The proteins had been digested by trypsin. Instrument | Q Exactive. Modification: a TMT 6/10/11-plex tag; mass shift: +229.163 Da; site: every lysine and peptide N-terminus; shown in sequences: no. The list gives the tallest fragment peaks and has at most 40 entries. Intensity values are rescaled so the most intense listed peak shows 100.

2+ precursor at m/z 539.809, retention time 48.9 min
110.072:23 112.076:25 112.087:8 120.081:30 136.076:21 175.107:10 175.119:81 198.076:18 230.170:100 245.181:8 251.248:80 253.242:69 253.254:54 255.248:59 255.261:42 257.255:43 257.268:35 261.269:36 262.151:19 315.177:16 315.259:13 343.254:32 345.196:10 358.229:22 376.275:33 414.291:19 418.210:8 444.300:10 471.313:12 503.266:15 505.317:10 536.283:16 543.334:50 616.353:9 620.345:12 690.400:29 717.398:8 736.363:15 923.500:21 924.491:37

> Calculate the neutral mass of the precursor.
M = (m/z − 1.00728) × 2 = 1077.603 Da.

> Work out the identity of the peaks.
112.087 (imm. R-NH3), 120.081 (imm. F), 175.119 (y1+), 230.170 (cleaved tag), 315.259 (a1+), 343.254 (b1+), 414.291 (b2+), 536.283 (y4+), 543.334 (b3+), 690.400 (b4+), 736.363 (y6+)

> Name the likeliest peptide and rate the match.
LAEFVDR
Reliability: fairly confident, 90%

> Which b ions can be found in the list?
b1, b2, b3 and b4.

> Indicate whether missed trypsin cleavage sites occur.
None were missed.

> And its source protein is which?
E1 ubiquitin-activating enzyme (KIW84_021777, A0A9D4YDA1, Pisum sativum), residues 844 to 850.

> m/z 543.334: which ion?
Assignment for m/z 543.334: b3+, i.e. the first 3 residues (LAE), charge 1+.